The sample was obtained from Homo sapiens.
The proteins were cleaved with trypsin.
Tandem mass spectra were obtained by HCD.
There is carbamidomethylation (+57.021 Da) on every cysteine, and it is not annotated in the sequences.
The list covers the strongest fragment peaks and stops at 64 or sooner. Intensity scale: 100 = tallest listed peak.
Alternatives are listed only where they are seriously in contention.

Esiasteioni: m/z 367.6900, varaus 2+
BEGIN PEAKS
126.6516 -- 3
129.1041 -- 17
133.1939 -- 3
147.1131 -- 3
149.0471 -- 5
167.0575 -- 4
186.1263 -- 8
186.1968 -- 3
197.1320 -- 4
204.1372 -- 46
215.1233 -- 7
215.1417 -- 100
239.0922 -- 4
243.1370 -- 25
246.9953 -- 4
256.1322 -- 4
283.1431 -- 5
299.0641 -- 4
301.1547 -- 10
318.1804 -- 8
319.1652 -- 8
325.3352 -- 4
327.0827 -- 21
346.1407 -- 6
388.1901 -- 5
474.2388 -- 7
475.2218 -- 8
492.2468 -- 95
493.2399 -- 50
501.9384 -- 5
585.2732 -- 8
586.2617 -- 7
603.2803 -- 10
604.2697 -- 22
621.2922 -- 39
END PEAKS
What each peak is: 147.1131 is y1 | 204.1372 is y2 | 318.1804 is y3 | 492.2468 is y5 | 621.2922 is y6 | 243.1370 is b2 | 129.1041 is y1-H2O | 186.1263 is y2-H2O | 301.1547 is y3-NH3 | 388.1901 is y4-NH3 | 474.2388 is y5-H2O | 475.2218 is y5-NH3 | 603.2803 is y6-H2O | 604.2697 is y6-NH3 | 215.1417 is a2 | 346.1407 is SSNG internal
Peptide candidates:
#1 LESSNGK - high, 99%
Formula: C29H51N9O13 | Calculated monoisotopic mass: 733.3606 Da | Precursor mass error: +6.5 ppm | Share of listed intensity explained: 73% | Backbone bonds with an ion: 5 of 6 | Protein match: Putative RNA-binding protein Luc7-like 1 (LUC7L, Q9NQ29) | Protein positions: 351-357